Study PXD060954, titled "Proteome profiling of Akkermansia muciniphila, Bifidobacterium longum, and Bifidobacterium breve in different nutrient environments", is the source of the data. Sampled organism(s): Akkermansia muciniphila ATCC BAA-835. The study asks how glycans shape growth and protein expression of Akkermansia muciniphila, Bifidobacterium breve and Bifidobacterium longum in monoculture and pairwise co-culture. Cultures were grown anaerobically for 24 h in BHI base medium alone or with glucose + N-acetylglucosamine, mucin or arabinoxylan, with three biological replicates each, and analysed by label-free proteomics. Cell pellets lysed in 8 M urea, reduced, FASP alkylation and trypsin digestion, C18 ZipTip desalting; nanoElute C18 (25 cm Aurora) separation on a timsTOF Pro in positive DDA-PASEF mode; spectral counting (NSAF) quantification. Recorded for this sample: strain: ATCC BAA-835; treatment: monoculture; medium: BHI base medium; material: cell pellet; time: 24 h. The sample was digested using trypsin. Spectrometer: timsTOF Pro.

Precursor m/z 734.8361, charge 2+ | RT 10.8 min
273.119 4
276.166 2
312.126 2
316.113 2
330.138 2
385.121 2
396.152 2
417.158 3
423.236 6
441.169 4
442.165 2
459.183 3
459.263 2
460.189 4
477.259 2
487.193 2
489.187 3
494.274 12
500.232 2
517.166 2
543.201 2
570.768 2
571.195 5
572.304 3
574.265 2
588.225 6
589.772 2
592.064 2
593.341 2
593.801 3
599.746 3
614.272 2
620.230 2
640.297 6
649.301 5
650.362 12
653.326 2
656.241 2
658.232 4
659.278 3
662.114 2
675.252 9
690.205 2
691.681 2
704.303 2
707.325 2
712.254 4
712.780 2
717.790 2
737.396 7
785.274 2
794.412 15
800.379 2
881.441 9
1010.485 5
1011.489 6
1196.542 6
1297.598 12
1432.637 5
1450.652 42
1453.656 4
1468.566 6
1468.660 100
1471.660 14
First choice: GNTGEESGSGVAFTR
Conf.: high, 99%
Close rivals: none in contention
Elemental formula: C59H93N19O25
Matched intensity: 64%
From protein: Pyruvate, phosphate dikinase (Amuc_1974, B2UNS1)
Location: 269-283
Taxon: Akkermansia muciniphila
Precursor neutral mass: 1467.658 Da
Peptide ends: one end was not made by the enzyme
Stretches of unproven order: G1-N2, T14-R15
Ion assignments:
273.119 4 b3
276.166 2 y2
312.126 2 b4-H2O
316.113 2 int(GEE)
330.138 2 b4
385.121 2 ?
396.152 2 ?
417.158 3 int(TGEE)
423.236 6 y3
441.169 4 b5-H2O
442.165 2 ?
459.183 3 b5
459.263 2 ?
460.189 4 ?
477.259 2 ?
487.193 2 ?
489.187 3 ?
494.274 12 y4
500.232 2 ?
517.166 2 ?
543.201 2 ?
570.768 2 ?
571.195 5 b6-NH3
572.304 3 ?
574.265 2 ?
588.225 6 b6
589.772 2 y12-H2O++
592.064 2 ?
593.341 2 y5
593.801 3 ?
599.746 3 ?
614.272 2 ?
620.230 2 ?
640.297 6 y13-H2O++
649.301 5 y13++
650.362 12 y6
653.326 2 ?
656.241 2 ?
658.232 4 b7-NH3
659.278 3 ?
662.114 2 ?
675.252 9 b7
690.205 2 ?
691.681 2 ?
704.303 2 ?
707.325 2 ?
712.254 4 ?
712.780 2 ?
717.790 2 ?
737.396 7 y7
785.274 2 ?
794.412 15 y8
800.379 2 ?
881.441 9 y9
1010.485 5 y10
1011.489 6 y10 isotope
1196.542 6 y12
1297.598 12 y13
1432.637 5 ?
1450.652 42 ?
1453.656 4 ?
1468.566 6 ?
1468.660 100 prec
1471.660 14 ?